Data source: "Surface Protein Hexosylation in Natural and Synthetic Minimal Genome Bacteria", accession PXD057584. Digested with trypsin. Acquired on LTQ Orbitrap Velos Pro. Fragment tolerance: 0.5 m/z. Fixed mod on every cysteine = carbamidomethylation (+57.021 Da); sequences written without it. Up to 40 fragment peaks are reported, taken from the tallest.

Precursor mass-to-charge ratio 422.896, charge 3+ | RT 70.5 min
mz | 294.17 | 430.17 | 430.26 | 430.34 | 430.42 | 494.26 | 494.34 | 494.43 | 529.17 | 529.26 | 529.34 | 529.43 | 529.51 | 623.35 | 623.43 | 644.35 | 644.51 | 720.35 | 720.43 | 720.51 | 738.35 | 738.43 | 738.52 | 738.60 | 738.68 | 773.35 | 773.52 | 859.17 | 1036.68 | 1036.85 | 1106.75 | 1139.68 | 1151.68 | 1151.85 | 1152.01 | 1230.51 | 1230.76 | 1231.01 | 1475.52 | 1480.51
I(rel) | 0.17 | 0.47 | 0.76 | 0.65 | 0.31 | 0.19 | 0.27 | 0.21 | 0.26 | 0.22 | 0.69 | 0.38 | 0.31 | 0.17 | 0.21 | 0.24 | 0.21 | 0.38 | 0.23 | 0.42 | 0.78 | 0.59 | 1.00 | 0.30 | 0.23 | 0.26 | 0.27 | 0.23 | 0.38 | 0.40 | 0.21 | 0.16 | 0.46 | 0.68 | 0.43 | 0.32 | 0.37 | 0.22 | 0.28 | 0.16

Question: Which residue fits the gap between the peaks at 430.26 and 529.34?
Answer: Gap: 99.08 | Match: valine (V) | Residue mass: 99.07

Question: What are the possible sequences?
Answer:
1. KGPFVDESLFK: very strong, 99%

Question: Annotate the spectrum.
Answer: y6 738.52, b4 430.26, b5 529.34, b7 773.52, y4 494.34, b6 644.35, y6-H2O 720.43, y5 623.43, y2 294.17